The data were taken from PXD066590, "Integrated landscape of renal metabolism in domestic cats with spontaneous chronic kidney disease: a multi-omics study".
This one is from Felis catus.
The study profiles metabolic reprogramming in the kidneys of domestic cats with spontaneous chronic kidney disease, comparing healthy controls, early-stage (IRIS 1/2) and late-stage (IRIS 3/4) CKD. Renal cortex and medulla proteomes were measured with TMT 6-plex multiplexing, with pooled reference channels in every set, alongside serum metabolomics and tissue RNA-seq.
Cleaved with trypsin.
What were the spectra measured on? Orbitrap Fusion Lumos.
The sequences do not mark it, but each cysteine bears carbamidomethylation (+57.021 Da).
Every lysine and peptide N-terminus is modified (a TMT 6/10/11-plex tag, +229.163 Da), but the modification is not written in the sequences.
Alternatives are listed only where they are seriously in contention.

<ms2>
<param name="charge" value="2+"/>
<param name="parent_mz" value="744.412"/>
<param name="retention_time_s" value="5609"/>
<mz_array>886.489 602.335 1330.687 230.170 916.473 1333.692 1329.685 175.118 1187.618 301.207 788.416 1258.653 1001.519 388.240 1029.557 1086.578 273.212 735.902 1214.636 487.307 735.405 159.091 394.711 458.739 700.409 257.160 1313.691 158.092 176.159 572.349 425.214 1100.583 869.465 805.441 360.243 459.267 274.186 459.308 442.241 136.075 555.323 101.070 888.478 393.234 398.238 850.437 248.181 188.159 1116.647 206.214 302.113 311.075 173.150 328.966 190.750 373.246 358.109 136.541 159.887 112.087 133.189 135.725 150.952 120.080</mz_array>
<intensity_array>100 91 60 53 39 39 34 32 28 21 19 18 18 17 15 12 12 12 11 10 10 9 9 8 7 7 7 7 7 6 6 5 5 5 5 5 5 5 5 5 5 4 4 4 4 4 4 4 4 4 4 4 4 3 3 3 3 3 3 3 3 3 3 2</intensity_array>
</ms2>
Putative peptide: ASVDWQIGQVR
Certainty: confident
Formula: C63[13C]4H107N18[15N]O19
Intensity explained: 70%
Backbone bonds with an ion: 10 of 10
Protein match: Argininosuccinate lyase (ASL, A0ABI7XTX6)
Location: 446-456
Residues the ladder does not order: none
Ions assigned:
- 101.070: Q immonium
- 112.087: R-NH3 immonium
- 158.092: y1-NH3
- 159.091: W immonium
- 175.118: y1
- 230.170: intact tag
- 257.160: y2-NH3
- 273.212: a1
- 274.186: y2
- 301.207: b1
- 302.113: DW internal
- 360.243: a2
- 388.240: b2
- 398.238: IGQV internal
- 442.241: y4-NH3
- 459.267: y4
- 459.308: a3
- 487.307: b3
- 555.323: y5-NH3
- 572.349: y5
- 602.335: b4
- 700.409: y6
- 735.405: precursor-H2O++
- 735.902: precursor-NH3++
- 788.416: b5
- 869.465: y7-NH3
- 886.489: y7
- 888.478: a6
- 916.473: b6
- 1001.519: y8
- 1029.557: b7
- 1086.578: b8
- 1100.583: y9
- 1187.618: y10
- 1214.636: b9